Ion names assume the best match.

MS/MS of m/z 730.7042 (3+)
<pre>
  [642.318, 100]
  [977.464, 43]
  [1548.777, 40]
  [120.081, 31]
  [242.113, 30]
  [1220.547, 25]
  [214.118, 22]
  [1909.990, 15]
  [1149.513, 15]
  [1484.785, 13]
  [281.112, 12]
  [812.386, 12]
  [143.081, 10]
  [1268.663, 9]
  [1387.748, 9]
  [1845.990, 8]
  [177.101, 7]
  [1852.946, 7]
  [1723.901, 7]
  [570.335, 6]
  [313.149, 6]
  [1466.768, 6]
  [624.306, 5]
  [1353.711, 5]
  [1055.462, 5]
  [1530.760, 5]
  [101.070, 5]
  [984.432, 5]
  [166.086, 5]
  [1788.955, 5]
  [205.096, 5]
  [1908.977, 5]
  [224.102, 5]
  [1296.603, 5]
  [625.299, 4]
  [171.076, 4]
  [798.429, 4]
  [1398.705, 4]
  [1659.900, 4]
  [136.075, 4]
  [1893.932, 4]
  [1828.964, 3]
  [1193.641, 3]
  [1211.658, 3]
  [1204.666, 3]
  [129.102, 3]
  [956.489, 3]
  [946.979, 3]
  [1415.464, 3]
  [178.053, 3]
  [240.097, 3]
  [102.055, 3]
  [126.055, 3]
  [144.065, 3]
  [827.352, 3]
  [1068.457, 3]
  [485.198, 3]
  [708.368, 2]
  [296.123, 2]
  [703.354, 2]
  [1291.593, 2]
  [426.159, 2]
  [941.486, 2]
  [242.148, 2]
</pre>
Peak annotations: 642.318: b5+, 1548.777: y13+, 120.081: immonium F, 1909.990: b16+, 1484.785: y13-CH4SO+, 281.112: y2+, 1845.990: b16-CH4SO+, 177.101: internal GF-CO, 1852.946: b15+, 1723.901: b14+, 313.149: b5-NH3++, 624.306: b5-H2O+, 1530.760: y13-H2O+, 101.070: a1+, 1788.955: b15-CH4SO+, 205.096: internal GF, 625.299: b5-NH3+, 798.429: b13++, 946.979: b16-NH3++, 102.055: immonium E, 242.148: b2+
Sequence: QLERDPRIKM[Oxidation]ALQQEGFD (prob. 0.90)
Formula: C93H152N28O31S; Calculated monoisotopic mass: 2189.0899 Da; Share of listed intensity explained: 49%; Cleavages seen: 6 of 17; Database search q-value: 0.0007; Source protein: Neuroendocrine convertase 2 (Pcsk2, P21661); Protein positions: 87-104; Taxon: Mus musculus; Order not fixed by the main ion series: Q1-L2, E3-D5, P6-Q13, F17-D18

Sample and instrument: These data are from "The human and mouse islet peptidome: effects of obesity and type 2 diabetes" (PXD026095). Organisms in this study: Homo sapiens and Mus musculus. No protease was added before measurement. For these measurements the instrument was Q Exactive.